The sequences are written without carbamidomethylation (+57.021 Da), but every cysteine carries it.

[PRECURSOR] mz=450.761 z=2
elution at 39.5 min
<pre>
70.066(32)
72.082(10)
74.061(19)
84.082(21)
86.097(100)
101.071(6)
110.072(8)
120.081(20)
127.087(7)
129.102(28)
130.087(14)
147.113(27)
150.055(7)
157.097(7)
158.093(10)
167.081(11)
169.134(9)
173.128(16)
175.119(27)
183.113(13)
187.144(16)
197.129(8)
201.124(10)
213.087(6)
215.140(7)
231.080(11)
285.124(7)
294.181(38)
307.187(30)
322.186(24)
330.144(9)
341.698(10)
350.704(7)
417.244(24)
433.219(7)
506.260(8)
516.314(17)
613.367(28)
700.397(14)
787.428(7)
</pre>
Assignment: LSSPVLER
Posterior probability: 99%
Mods: none | Molecular formula: C39H69N11O13 | Intensity explained: 55% | Backbone bonds with an ion: 6 of 7 | From protein: HDC05827 (Dmel\CG34228, Q6IGN6) | Organism: Drosophila melanogaster | Measured neutral mass: 899.507 Da
Fragment assignments:
imm P 70.066
imm V 72.082
imm L/I 86.097
y1-NH3 158.093
int(PV-CO) 169.134
a2 173.128
y1 175.119
b2-H2O 183.113
int(PV) 197.129
b2 201.124
y5²⁺ 307.187
y6-H2O²⁺ 341.698
y6²⁺ 350.704
y3 417.244
y4 516.314
y5 613.367
y6 700.397
y7 787.428

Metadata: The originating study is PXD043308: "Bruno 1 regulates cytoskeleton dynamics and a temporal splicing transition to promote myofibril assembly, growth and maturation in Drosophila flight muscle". Sample: Drosophila melanogaster. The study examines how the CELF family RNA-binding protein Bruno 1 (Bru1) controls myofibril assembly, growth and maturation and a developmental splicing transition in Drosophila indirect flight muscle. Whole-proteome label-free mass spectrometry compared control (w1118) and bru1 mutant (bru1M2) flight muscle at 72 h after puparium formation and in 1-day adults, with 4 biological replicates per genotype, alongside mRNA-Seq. Experimental condition: material: flight muscle. The proteins had been digested by trypsin. Which instrument and fragmentation? Q Exactive HF and HCD.